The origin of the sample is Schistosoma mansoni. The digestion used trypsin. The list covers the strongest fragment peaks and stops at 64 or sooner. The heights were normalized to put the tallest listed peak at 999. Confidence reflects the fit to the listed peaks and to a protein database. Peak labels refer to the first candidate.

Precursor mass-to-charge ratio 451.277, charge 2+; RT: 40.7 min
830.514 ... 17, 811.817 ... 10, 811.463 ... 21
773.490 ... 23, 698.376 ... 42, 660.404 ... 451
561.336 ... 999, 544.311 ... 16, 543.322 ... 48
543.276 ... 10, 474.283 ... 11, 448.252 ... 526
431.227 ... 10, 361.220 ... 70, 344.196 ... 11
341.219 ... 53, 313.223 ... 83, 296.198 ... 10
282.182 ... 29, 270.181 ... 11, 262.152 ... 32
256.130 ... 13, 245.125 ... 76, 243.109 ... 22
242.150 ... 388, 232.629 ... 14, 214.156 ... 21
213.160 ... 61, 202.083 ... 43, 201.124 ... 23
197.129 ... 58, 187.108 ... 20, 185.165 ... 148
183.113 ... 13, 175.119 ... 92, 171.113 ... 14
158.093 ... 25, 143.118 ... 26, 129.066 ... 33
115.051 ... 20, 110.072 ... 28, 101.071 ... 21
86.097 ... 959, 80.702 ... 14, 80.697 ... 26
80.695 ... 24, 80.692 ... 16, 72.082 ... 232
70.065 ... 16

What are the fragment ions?
72.082 = V immonium, 86.097 = L/I immonium, 101.071 = a(2), 129.066 = b(2), 143.118 = int(GL-CO), 158.093 = y(1)-NH3, 171.113 = int(GL), 175.119 = y(1), 183.113 = int(IS-H2O), 185.165 = int(LV-CO), 187.108 = int(SV), 201.124 = int(IS), 213.160 = int(LV), 214.156 = a(3), 242.150 = b(3), 245.125 = y(2)-NH3, 262.152 = y(2), 270.181 = int(GLV), 313.223 = a(4), 341.219 = b(4), 344.196 = y(3)-NH3, 361.220 = y(3), 431.227 = y(4)-NH3, 448.252 = y(4), 543.322 = y(5)-H2O, 544.311 = y(5)-NH3, 561.336 = y(5), 660.404 = y(6), 773.490 = y(7), 830.514 = y(8)

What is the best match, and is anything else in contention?
- AGLVISVSR (99%)

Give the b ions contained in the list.
b2, b3 and b4.

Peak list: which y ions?
y1, y2, y3, y4, y5, y6, y7 and y8.